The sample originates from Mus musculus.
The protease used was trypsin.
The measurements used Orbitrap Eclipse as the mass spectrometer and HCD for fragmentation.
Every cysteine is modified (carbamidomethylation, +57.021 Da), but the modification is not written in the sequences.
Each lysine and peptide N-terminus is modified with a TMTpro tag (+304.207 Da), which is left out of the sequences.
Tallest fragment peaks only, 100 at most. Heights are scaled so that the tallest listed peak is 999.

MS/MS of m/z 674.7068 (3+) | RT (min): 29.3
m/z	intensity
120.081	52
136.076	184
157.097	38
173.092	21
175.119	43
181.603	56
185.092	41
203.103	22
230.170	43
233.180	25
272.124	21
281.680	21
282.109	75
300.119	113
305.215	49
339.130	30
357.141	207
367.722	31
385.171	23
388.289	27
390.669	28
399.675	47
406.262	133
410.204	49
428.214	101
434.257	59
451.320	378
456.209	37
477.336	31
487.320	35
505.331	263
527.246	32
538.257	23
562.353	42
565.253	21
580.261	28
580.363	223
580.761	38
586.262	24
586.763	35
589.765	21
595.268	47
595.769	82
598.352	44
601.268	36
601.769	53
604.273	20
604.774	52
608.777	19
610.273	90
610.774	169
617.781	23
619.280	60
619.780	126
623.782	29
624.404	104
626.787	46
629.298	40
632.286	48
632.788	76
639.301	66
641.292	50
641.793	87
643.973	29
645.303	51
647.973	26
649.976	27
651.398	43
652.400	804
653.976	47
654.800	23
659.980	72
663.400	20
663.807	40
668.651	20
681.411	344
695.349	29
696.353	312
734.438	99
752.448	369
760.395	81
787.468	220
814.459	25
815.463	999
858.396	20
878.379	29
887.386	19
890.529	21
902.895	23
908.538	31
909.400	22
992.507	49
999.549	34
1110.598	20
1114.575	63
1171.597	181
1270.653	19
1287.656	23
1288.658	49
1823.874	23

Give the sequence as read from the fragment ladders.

Precursor record: m/z 674.7068 | charge 3+ | neutral mass 2021.099 Da.

We read the y series from the C-terminus, starting from water plus a proton (19.018):
y1 451.320: +432.302 = K(+304.21)
y2 580.363: +129.043 = E
y3 681.411: +101.048 = T
y4 752.448: +71.037 = A
y ion 908.538: +156.090 = a gap that fits R, or G + V (order open)
y ion 1110.598: +202.060 = a gap that fits A + M, or D + S (order open)
Last y ion to whole peptide (MH+): 911.51 = unidentified residues

Take a proton (1.007) as the start and read the b series from the N-terminus:
b1 406.262: +405.255 = T with the terminal +304.21
b2 505.331: +99.069 = V
b3 652.400: +147.069 = F
b4 815.463: +163.063 = Y
b6 999.549: +184.086 = a gap that fits P + S (order open)
b7 1114.575: +115.026 = D
b8 1171.597: +57.022 = G

Between the cleavages of b 815.463 and y 1110.598, by the precursor mass: 97.05 = P
Between the cleavages of b 999.549 and y 1110.598, by the precursor mass: 87.03 = S
Between the cleavages of b 1171.597 and y 752.448, by the precursor mass: 99.07 = V

Match: TVFYPSDGVATEK, calculated mass 2021.097 Da.

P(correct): 99%
Fragment annotation: 815.463 is b4 | 652.400 is b3 | 451.320 is y1 | 752.448 is y4 | 681.411 is y3 | 505.331 is b2 | 580.363 is y2 | 787.468 is a4 | 357.141 is int PSDG | 136.076 is immonium Y | 1171.597 is b8 | 406.262 is b1 | 300.119 is int PSD | 624.404 is a3 | 734.438 is y4-H2O | 282.109 is int PSD-H2O | 1114.575 is b7 | 120.081 is immonium F | 305.215 is intact tag | 562.353 is y2-H2O | 185.092 is int PS | 157.097 is int GV | 456.209 is int PSDGV | 487.320 is b2-H2O | 999.549 is b6 | 527.246 is int PSDGVA | 477.336 is a2 | 367.722 is y4-H2O++ | 908.538 is y6 | 173.092 is int AT | 281.680 is y2-H2O++ | 272.124 is int DGV | 890.529 is y6-H2O | 1110.598 is y8 | 663.400 is y3-H2O